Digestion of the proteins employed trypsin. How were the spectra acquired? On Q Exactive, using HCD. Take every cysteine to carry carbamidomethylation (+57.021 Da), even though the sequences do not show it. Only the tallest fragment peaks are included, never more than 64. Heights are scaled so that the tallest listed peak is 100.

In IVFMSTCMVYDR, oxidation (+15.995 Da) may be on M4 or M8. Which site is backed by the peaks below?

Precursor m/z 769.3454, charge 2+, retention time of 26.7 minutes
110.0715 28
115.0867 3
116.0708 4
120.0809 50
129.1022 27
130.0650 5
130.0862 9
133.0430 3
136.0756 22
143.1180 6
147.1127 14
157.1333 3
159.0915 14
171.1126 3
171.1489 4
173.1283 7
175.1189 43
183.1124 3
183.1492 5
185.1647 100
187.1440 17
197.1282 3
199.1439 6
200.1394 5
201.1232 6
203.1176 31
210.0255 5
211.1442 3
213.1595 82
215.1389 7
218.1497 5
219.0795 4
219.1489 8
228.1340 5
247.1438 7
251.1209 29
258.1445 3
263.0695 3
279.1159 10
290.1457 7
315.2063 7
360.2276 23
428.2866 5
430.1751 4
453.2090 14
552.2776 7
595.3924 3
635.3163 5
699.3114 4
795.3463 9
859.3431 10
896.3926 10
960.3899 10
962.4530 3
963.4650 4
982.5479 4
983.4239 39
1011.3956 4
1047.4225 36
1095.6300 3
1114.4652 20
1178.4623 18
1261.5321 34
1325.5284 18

Checked against y6 at 859.3431, y7 at 960.3899 and y8 at 1047.4225: M8 fits, no fit for M4. With the modification at M8, the peptide reads IVFMSTCM(+15.99)VYDR.

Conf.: 0.99
Peak annotations: 120.08 [Imm-F] | 133.04 [Imm-C(cam)] | 136.08 [Imm-Y] | 175.12 [y1] | 185.16 [a2] | 213.16 [b2] | 219.08 [MS internal] | 219.15 [VF-CO internal] | 247.14 [VF internal] | 251.12 [FM-CO internal] | 279.12 [FM internal] | 290.15 [y2] | 360.23 [b3] | 430.18 [y6 2+] | 453.21 [y3] | 552.28 [y4] | 635.32 [y5-CH4SO] | 699.31 [y5] | 795.35 [y6-CH4SO] | 859.34 [y6] | 896.39 [y7-CH4SO] | 960.39 [y7] | 983.42 [y8-CH4SO] | 1047.42 [y8] | 1114.47 [y9-CH4SO] | 1178.46 [y9] | 1261.53 [y10-CH4SO] | 1325.53 [y10]